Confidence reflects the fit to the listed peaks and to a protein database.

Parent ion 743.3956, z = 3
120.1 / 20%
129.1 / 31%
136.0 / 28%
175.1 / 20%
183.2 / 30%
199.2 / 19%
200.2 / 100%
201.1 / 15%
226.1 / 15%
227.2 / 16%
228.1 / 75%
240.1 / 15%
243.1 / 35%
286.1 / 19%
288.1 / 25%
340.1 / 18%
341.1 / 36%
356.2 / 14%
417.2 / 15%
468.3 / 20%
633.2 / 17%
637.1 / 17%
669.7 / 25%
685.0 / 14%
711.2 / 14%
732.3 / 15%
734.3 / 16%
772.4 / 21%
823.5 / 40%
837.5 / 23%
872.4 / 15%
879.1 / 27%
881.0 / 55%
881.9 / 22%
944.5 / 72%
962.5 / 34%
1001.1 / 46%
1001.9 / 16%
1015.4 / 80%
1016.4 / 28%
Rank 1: NLINQYPIEKPWVTDEIR
Reliability: secure, 99%
Not ruled out: n/a
Precursor mass error: +0.6 ppm | Intensity explained: 53% | Backbone bonds with an ion: 10 of 17 | Protein match: DNA-binding protein K10 (fs(1)K10, P13468) | Protein positions: 361-378 | Stretches of unproven order: N1-L2, N4-Q5, Y6-I8, E9-K10, P11-W12, T14-D15
Peak assignments:
175.1,y1
288.1,y2
417.2,y3
633.2,y5
732.3,y6
1015.4,y8
637.1,y10++
823.5,y13++
944.5,y15++
1001.1,y16++
228.1,b2
341.1,b3
200.2,a2
136.0,imm. Y
1016.4,y8 isotope

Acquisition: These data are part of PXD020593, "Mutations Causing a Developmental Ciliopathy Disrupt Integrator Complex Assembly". Organisms in this study: Drosophila melanogaster and Homo sapiens. Peptides were generated by digestion with trypsin. Acquisition was done on Orbitrap Fusion. Fragment tolerance: 0.5 m/z.